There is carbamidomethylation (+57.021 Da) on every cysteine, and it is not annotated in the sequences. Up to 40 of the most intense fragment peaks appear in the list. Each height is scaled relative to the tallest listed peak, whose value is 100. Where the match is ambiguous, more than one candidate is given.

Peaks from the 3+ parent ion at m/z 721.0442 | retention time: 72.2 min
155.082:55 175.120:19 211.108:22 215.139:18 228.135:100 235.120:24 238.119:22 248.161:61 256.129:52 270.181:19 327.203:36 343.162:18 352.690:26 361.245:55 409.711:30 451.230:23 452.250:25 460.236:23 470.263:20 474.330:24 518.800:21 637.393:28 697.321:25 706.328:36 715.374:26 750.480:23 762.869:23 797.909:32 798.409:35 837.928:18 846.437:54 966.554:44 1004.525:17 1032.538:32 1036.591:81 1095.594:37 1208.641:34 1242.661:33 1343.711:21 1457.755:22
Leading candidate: PGTITPHNTFESELYILTK
Estimated probability: 0.99
Theoretical neutral mass: 2160.1103 Da | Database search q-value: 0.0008 | Source protein: Elongation factor Tu, chloroplastic (tufA, D1J725) | Protein positions: 306-324 | Taxon: Ectocarpus siliculosus | Precursor neutral mass: 2160.111 Da | Order not shown by the fragments: I4-T5, S12-E13, T18-K19
Fragment ions:
155.082,b2
215.139,int. TI
228.135,a3
235.120,int. PH
238.119,b3-18
248.161,y2
256.129,b3
352.690,b7^2
361.245,y3
409.711,b8^2
451.230,b9-18^2
452.250,b5-18
460.236,b9^2
470.263,b5
474.330,y4
637.393,y5
697.321,b13-18^2
706.328,b13^2
715.374,parent-17^3
750.480,y6
762.869,b14^2
797.909,y13^2
798.409,y13^2 13C
837.928,y14-17^2
846.437,y14^2
966.554,y8
1032.538,y18^2
1095.594,y9
1242.661,y10
1343.711,y11
1457.755,y12

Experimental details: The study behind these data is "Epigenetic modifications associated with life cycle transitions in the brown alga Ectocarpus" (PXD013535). organism=Ectocarpus siliculosus. Experimental condition: strain: Ec32; material: histones from isolated nuclei; extract: acid-extracted histones, SDS-PAGE gel band, protease digest. Proteolysis: trypsin. Fragmentation by HCD; spectra measured on Q Exactive HF-X.